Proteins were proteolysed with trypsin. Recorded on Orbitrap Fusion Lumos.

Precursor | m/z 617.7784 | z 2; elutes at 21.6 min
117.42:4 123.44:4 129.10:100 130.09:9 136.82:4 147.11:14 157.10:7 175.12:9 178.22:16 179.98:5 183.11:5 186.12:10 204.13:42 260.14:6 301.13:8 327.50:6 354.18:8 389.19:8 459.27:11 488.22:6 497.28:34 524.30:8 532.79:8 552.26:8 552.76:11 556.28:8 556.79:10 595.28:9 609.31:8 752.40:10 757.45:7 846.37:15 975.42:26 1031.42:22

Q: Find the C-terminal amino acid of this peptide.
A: K, that is, lysine.

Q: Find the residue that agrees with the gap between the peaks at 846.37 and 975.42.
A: With a residue mass of 129.04, glutamate (E) matches the gap of 129.05.

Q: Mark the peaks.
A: 147.11 y1+, 204.13 y2+, 595.28 y5+, 846.37 y7+, 975.42 y8+, 552.26 y9++, 260.14 b2+, 389.19 b3+, 1031.42 b8+, 129.10 y1-H2O+, 130.09 y1-NH3+, 186.12 y2-H2O+

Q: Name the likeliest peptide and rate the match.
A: MKENHEFDGK (almost certain, 99%)

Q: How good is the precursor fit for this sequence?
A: Computed m/z 617.7797, giving -2.1 ppm error.